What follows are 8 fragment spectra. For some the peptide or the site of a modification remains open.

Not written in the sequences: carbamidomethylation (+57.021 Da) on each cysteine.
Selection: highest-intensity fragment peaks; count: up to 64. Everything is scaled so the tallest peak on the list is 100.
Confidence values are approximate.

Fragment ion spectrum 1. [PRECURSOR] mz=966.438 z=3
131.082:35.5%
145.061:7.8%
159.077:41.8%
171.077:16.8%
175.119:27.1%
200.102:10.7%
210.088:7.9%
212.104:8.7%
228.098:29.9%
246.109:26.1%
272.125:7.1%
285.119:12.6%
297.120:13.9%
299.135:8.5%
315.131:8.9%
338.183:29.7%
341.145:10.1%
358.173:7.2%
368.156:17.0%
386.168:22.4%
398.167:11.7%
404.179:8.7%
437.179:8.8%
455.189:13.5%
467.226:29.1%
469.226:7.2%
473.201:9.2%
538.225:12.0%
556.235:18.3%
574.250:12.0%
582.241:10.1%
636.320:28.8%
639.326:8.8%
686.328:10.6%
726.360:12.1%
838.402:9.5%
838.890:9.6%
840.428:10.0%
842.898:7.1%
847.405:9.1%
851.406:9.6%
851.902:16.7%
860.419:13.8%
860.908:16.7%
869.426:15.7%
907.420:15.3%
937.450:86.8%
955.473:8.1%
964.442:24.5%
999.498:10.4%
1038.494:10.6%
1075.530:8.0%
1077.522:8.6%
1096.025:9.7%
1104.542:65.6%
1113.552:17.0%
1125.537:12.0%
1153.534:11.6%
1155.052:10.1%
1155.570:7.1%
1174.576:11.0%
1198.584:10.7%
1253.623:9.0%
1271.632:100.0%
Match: SASGTSTPNSGSSRPAT(ph)PPLGPVEDEYR, 40% / SASGTSTPNSGSS(ph)RPATPPLGPVEDEYR, 25% / SASGTSTPNSGS(ph)SRPATPPLGPVEDEYR, 25%
Fragment annotation for the leading candidate: 131.08 (a2), 145.06 (int SG), 159.08 (b2), 175.12 (y1), 212.10 (int PN), 228.10 (b3-18), 246.11 (b3), 285.12 (b4-18), 299.14 (int PNS), 338.18 (y2), 386.17 (b5-18), 404.18 (b5), 467.23 (y3), 473.20 (b6-18), 574.25 (b7-18), 636.32 (y11(2+)), 907.42 (y7), 955.47 (y18-98(2+)), 964.44 (y8), 1077.52 (y9), 1104.54 (y21-98(2+)), 1153.53 (y21(2+)), 1174.58 (y10), 1198.58 (y23-98(2+)), 1253.62 (y11-18), 1271.63 (y11)

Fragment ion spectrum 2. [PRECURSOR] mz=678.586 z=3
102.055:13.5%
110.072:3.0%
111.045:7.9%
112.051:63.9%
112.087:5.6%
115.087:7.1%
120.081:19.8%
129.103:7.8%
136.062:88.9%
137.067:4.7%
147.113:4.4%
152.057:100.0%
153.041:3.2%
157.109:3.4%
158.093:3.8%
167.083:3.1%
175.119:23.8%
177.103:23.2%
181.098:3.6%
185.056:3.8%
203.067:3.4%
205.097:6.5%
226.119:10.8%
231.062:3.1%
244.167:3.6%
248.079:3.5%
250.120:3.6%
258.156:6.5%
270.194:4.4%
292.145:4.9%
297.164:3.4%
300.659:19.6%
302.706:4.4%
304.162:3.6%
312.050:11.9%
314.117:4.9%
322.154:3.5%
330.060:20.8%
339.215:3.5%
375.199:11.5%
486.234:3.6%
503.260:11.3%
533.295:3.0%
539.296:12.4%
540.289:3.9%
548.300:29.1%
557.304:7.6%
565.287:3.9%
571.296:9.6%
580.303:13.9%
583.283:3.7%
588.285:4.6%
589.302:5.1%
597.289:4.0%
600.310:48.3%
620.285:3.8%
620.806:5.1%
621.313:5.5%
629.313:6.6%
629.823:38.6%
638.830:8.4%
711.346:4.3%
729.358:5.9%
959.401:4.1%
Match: GFSNS(ph)PM(ox)EEDDEPQAER, 90% / GFS(ph)NSPM(ox)EEDDEPQAER, 5%
Modified residues: phosphorylation on S5 and oxidation on M7; Residues whose order the peaks leave open: G1-F2, S3-E9
Fragment annotation for the leading candidate: 102.06 (imm(E)), 112.09 (imm(R-17)), 120.08 (imm(F)), 157.11 (y1-18), 158.09 (y1-17), 175.12 (y1), 177.10 (a2), 205.10 (b2), 292.15 (y5-17(2+)), 300.66 (y5(2+)), 304.16 (y2), 375.20 (y3), 486.23 (y4-17), 503.26 (y4), 583.28 (y5-17), 600.31 (y5), 711.35 (y6-18), 729.36 (y6), 959.40 (y8)

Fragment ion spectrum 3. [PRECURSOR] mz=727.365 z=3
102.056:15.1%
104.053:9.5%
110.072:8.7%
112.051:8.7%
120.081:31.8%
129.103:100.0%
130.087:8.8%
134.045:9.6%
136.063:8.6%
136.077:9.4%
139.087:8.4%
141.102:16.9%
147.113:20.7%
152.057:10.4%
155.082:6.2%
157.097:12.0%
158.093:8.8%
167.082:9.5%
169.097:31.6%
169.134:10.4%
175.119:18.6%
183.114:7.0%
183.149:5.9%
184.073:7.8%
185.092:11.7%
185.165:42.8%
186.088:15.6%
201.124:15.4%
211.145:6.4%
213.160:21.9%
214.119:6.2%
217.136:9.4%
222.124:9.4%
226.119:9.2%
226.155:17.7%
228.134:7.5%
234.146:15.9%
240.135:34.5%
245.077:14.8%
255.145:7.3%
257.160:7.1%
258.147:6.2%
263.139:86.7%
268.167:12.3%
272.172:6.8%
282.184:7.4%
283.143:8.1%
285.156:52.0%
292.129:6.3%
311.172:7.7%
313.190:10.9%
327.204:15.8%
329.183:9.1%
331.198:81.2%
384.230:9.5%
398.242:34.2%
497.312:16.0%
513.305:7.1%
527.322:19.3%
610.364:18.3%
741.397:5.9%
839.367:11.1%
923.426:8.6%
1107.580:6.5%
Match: IVNAVLPAVGGS(ph)VTNT(ph)PVPSK, 85% / IVNAVLPAVGGS(ph)VT(ph)NTPVPSK, 10% / IVNAVLPAVGGSVT(ph)NT(ph)PVPSK, 5%
Modified residues: phosphorylation on S12 and phosphorylation on T16; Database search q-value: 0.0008; Residues whose order the peaks leave open: I1-V2, L6-V13, T14-T16, P17-V18
Fragment annotation for the leading candidate: 129.10 (y1-18), 130.09 (y1-17), 147.11 (y1), 157.10 (y3-18(2+)), 185.17 (a2), 213.16 (b2), 214.12 (int VGG), 228.13 (int AVG), 234.15 (y2), 268.17 (int PAV), 282.18 (int LPA), 285.16 (int VNA), 313.19 (y3-18), 327.20 (b3), 331.20 (y3), 398.24 (b4), 497.31 (b5), 527.32 (y5), 610.36 (y6-98), 923.43 (y8)

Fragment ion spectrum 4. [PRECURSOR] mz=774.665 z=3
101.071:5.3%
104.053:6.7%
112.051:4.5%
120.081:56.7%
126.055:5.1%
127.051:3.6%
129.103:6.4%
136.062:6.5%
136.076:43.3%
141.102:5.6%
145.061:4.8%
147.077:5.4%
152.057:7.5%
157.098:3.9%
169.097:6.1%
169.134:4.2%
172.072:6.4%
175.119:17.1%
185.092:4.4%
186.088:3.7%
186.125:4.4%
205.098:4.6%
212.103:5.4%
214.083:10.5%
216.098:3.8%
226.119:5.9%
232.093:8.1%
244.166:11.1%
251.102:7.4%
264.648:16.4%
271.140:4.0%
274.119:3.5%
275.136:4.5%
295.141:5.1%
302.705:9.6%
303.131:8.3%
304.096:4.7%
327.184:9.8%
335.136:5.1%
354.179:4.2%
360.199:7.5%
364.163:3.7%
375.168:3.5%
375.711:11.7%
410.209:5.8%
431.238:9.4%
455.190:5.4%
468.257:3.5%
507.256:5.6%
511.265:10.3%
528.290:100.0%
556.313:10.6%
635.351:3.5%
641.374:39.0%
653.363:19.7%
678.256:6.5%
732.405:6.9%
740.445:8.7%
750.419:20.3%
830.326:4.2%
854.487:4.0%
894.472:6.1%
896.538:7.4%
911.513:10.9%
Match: SSGAST(ph)PNYGMDYGNVLPAGQR, 40% / SSGASTPNYGMDY(ph)GNVLPAGQR, 25% / SSGASTPNY(ph)GMDYGNVLPAGQR, 15% / SSGAS(ph)TPNYGMDYGNVLPAGQR, 15%
Fragment annotation for the leading candidate: 101.07 (imm(Q)), 104.05 (imm(M)), 127.05 (int SG-18), 136.08 (imm(Y)), 141.10 (int PA-28), 145.06 (int SG), 147.08 (a2), 169.10 (int PA), 172.07 (int GN), 175.12 (y1), 186.09 (int GQ), 212.10 (int PN), 214.08 (b3-18), 216.10 (int SGA), 226.12 (int PAG), 232.09 (b3), 264.65 (y5(2+)), 271.14 (int GNV), 275.14 (a4), 303.13 (b4), 304.10 (int GMD), 335.14 (int NYG), 354.18 (int PAGQ), 360.20 (y3), 375.17 (int PNY), 431.24 (y4), 511.27 (y5-17), 528.29 (y5), 641.37 (y6), 678.26 (int PNYGMD), 740.45 (y7), 854.49 (y8), 894.47 (y9-17), 911.51 (y9)

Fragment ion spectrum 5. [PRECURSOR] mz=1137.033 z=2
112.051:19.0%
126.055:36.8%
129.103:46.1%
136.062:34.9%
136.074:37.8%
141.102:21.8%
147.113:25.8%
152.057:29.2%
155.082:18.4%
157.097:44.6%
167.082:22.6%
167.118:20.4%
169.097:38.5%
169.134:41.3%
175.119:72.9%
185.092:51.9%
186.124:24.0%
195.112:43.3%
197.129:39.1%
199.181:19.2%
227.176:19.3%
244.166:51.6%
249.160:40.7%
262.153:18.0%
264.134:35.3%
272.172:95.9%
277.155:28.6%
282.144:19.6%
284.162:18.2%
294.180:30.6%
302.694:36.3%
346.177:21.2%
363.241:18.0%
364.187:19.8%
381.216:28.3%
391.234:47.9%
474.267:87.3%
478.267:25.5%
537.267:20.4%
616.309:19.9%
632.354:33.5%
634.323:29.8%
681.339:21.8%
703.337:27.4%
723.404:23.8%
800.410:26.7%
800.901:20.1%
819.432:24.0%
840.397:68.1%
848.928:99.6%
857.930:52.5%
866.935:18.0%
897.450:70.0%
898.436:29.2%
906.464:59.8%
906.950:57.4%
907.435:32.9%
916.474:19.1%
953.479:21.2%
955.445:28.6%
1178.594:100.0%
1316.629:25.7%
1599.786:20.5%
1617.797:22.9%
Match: IYSPPPVSSS(ph)PQLHNDTTPR, 75% / IYSPPPVS(ph)SSPQLHNDTTPR, 10% / IYSPPPVSS(ph)SPQLHNDTTPR, 10%
Fragment annotation for the leading candidate: 136.07 (imm(Y)), 175.12 (y1), 249.16 (a2), 264.13 (int SPP-18), 272.17 (y2), 277.16 (b2), 282.14 (int SPP), 284.16 (int PVS), 294.18 (int PPV), 346.18 (b3-18), 364.19 (b3), 381.22 (int PPVS), 391.23 (int PPPV), 474.27 (y4), 478.27 (int PPPVS), 703.34 (y6), 840.40 (y7), 857.93 (y16-98(2+)), 906.46 (y17-98(2+)), 953.48 (y8), 955.45 (y17(2+)), 1178.59 (y10), 1617.80 (y15-98)

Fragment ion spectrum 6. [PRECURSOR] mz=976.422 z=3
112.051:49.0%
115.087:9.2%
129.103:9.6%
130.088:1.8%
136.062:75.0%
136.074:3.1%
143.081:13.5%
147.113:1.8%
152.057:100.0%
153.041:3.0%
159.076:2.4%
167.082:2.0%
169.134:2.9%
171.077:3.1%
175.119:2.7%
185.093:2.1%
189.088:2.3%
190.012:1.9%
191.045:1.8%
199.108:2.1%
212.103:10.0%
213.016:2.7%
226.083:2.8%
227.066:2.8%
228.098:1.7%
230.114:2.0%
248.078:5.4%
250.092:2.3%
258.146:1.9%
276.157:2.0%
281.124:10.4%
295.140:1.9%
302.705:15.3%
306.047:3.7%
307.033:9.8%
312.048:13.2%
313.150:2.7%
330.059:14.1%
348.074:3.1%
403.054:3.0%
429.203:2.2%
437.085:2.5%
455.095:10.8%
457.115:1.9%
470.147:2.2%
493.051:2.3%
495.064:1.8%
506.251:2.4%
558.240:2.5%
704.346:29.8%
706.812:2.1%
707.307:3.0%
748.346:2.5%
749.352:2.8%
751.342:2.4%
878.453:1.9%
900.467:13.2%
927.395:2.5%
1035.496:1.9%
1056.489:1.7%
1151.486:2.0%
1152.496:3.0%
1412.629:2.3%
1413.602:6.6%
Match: AASTNGS(ph)DSSATLKASTEST(ph)PVPTTEEK, 10% / AASTNGSDSSATLKAS(ph)TEST(ph)PVPTTEEK, 10% / AASTNGSDSSATLKASTES(ph)T(ph)PVPTTEEK, 5% / AASTNGSDS(ph)SATLKASTEST(ph)PVPTTEEK, 5%
Fragment annotation for the leading candidate: 115.09 (a2), 129.10 (y1-18), 130.09 (y1-17), 143.08 (b2), 147.11 (y1), 212.10 (b3-18), 230.11 (b3), 258.15 (y2-18), 276.16 (y2), 313.15 (b4-18), 506.25 (y4), 704.35 (y6), 900.47 (y8), 1151.49 (y10-17)

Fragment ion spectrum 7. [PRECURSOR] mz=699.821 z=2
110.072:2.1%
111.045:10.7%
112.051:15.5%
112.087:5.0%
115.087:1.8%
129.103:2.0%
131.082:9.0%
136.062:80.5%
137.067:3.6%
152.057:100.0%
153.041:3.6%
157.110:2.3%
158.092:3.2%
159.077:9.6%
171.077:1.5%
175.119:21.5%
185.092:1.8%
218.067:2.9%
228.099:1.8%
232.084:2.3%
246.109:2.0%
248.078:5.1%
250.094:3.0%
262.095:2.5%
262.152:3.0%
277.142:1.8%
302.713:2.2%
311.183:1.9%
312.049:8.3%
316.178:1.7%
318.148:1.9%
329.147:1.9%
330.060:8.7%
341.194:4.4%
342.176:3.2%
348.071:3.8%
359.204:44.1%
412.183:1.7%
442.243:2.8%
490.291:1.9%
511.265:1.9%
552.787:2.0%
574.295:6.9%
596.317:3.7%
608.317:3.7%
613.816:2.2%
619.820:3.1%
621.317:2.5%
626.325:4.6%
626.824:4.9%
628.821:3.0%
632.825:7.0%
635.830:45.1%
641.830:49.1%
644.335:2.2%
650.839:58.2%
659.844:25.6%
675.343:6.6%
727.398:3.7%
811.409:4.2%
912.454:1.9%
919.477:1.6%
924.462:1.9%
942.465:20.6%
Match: SASTTARPST(ph)PSR, 95%
Modified residues: phosphorylation on T10; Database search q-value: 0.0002; Residues whose order the peaks leave open: S1-A2, T4-R7, P8-T10
Fragment annotation: 112.09 (imm(R-17)), 131.08 (a2), 157.11 (y1-18), 158.09 (y1-17), 159.08 (b2), 175.12 (y1), 228.10 (b3-18), 246.11 (b3), 262.15 (y2), 329.15 (b4-18), 341.19 (y3-18), 342.18 (y3-17), 359.20 (y3), 442.24 (y4-98), 626.33 (y6-98), 650.84 (p-98(2+)), 675.34 (b7), 942.47 (b10-98)

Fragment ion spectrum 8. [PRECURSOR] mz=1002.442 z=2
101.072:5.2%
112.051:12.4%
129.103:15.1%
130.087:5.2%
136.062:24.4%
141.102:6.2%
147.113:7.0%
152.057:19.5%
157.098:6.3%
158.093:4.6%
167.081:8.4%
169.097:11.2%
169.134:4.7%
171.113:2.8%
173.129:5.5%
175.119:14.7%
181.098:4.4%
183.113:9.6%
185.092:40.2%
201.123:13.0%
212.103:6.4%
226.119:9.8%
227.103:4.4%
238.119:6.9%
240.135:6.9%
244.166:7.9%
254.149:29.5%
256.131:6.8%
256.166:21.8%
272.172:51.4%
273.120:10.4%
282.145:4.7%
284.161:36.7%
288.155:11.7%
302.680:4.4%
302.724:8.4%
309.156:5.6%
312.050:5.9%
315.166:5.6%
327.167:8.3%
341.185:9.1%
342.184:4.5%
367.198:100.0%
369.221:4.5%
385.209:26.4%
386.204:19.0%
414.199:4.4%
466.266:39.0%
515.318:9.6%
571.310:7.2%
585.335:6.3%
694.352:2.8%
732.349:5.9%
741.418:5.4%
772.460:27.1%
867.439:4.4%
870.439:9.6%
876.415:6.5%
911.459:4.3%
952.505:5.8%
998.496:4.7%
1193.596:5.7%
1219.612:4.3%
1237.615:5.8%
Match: (ac)-AAVTVSPAAS(ph)PTSTTTS(ph)PR, 50% / (ac)-AAVTVSPAASPTS(ph)TTTS(ph)PR, 5%
Fragment annotation for the leading candidate: 141.10 (int PA-28), 157.10 (a2), 158.09 (y1-17), 167.08 (b2-18), 169.10 (int PA), 171.11 (int AV), 173.13 (int VT-28), 175.12 (y1), 183.11 (int VT-18), 185.09 (b2), 201.12 (int VT), 238.12 (int SPA-18), 240.14 (int PAA), 256.13 (int SPA), 256.17 (a3), 272.17 (y2), 284.16 (b3), 288.16 (int TVS), 327.17 (int SPAA), 367.20 (b4-18), 385.21 (b4), 466.27 (b5-18), 571.31 (b6)

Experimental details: This one is from Neurospora crassa. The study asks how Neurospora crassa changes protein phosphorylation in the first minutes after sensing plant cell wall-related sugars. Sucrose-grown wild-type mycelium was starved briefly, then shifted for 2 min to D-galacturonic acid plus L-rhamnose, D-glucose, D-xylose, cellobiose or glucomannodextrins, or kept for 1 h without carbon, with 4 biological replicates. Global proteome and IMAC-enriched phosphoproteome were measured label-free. Enzymatic digestion was performed using trypsin. Mass spectrometer used: Q Exactive.